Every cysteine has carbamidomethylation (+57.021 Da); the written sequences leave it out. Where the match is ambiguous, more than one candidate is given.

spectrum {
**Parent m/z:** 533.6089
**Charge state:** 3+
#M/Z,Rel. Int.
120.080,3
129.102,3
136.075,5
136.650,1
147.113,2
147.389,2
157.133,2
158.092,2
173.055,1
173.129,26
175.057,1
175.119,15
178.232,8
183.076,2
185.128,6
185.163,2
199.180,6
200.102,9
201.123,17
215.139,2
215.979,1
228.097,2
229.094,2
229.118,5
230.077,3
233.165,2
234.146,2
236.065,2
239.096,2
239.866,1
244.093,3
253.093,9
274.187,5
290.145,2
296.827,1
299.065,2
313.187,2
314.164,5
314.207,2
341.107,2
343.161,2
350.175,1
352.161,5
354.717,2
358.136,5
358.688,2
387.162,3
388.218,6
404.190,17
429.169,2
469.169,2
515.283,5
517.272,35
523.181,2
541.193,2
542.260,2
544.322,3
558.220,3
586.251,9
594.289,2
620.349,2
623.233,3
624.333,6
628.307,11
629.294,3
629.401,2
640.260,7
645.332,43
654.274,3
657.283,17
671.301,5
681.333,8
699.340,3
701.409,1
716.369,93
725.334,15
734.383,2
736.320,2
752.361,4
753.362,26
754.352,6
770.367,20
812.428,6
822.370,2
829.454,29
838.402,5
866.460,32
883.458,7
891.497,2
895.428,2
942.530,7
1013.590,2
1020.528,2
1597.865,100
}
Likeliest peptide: VENNEALIAQLNDR
Confidence in the match: almost certain
Formula: C66H111N21O25
Precursor error: -0.7 ppm
Bonds covered: 11 of 13
From protein: SH3 domain-containing kinase-binding protein 1-like isoform X1 (LOC113500745, A0A7E5WB70)
Residues: 693-706
Species: Trichoplusia ni
Precursor neutral mass: 1597.805 Da
Interpreted peaks: 716.369: y6; 645.332: y5; 517.272: y4; 829.454: y7; 770.367: b7; 657.283: b6; 404.190: y3; 201.123: a2; 175.119: y1; 628.307: y5-NH3; 200.102: internal-AQ; 586.251: b5; 883.458: b8; 640.260: b6-NH3; 942.530: y8; 185.128: internal-AL; 812.428: y7-NH3; 358.136: internal-ENN; 314.164: y5-H2O^2; 229.118: b2; 752.361: b7-H2O; 629.294: a6; 699.340: y6-NH3; 387.162: y3-NH3; 230.077: internal-ND; 244.093: internal-EN; 313.187: internal-IAQ; 157.133: internal-AL-CO; 343.161: b3; 229.094: internal-NN; 290.145: y2; 358.688: y6^2; 158.092: y1-NH3; 350.175: y6-NH3^2

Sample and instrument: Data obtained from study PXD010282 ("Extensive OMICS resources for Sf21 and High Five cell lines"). Species listed for the study: Spodoptera frugiperda and Trichoplusia ni. Recorded for this sample: strain: High Five; material: cells; extract: tryptic peptides, high pH reversed-phase prefractionated; method: MaxQuant Andromeda peak list, HCD FTMS. Proteolysis was carried out with trypsin. Where isotope peaks gave a fragment's charge, it was converted to its singly charged m/z.